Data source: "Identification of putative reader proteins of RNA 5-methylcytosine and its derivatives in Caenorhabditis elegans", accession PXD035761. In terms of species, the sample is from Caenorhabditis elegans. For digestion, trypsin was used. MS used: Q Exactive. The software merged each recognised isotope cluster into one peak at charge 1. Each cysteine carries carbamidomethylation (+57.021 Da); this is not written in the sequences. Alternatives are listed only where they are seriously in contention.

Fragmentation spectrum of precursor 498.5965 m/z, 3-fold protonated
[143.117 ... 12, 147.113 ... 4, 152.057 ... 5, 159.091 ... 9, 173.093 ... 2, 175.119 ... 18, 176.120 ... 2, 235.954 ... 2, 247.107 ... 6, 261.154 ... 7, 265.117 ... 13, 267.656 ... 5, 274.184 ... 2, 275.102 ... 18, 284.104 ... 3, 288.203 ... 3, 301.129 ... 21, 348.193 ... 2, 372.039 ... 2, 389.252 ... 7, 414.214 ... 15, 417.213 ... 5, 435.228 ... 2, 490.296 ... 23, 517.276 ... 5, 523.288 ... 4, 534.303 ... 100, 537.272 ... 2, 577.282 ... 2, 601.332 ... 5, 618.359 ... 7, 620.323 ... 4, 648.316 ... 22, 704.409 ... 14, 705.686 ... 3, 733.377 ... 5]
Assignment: YHLYALDQTTLR (99%)
PTMs: none; Mass error: +0.2 ppm; Backbone bonds with an ion: 10 of 11; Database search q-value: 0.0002; From protein: Mediator of RNA polymerase II transcription subunit 14 (rgr-1, Q03570); Position in protein: 986-997; Neutral mass: 1492.768 Da
Fragment matches: y4 at 490.296, b5 at 648.316, b2 at 301.129, y1 at 175.119, b3 at 414.214, y5 at 618.359, y3 at 389.252, y5-17 at 601.332, y6 at 733.377, a5 at 620.323, y2 at 288.203, b4 at 577.282, int LYA at 348.193, y1 iso1 at 176.120